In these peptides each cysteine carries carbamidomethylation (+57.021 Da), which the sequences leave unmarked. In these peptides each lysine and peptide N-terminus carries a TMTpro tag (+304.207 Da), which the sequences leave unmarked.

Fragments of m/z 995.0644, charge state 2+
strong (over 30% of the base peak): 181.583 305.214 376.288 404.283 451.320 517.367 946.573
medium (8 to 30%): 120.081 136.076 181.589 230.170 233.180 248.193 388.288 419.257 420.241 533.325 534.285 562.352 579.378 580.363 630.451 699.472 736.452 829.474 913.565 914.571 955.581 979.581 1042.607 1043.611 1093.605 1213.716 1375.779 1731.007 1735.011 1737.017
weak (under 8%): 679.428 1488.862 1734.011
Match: VILS(+79.97)VDEIGVEK [confident]
Mods: phosphorylation on S4
Elemental formula: C74[13C]14H152N15[15N]4O29P
Theoretical neutral mass: 1988.1092 Da
Precursor error: +2.5 ppm
Cleavages seen: 8 of 11
Protein match: Phosphoinositide-binding protein, putative (PF3D7_0720700, Q8IBP4)
Species: Plasmodium falciparum
Neutral mass: 1988.114 Da
Residues whose order the peaks leave open: S4-V5, D6-I8
Matched peaks: 451.320 = y1+, 404.283 = b1+, 305.214 = cleaved tag, 517.367 = b2+, 376.288 = a1+, 580.363 = y2+, 736.452 = y4+, 630.451 = b3+, 562.352 = y2-H2O+, 699.472 = b4-H3PO4+, 1043.611 = b7-H3PO4+ isotope, 1042.607 = b7-H3PO4+, 1093.605 = y7+, 913.565 = b6-H3PO4+, 679.428 = y3+

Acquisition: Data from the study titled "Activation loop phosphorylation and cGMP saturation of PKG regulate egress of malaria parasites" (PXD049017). Species: Plasmodium falciparum 3D7. Sample details: strain: 3D7; material: schizonts; treatment: compound 2 for 2 h then washout for 15 min; extract: phosphopeptides (SMOAC TiO2 and Fe-NTA), high pH reversed-phase fraction; tmt mix: PKG-GFP control, pkg T695A and pkg T695E lines (rapamycin treated), 3 biological x 2 technical replicates; fraction: 4. Protease for the digest: trypsin. Spectra from Orbitrap Eclipse, fragmentation method HCD.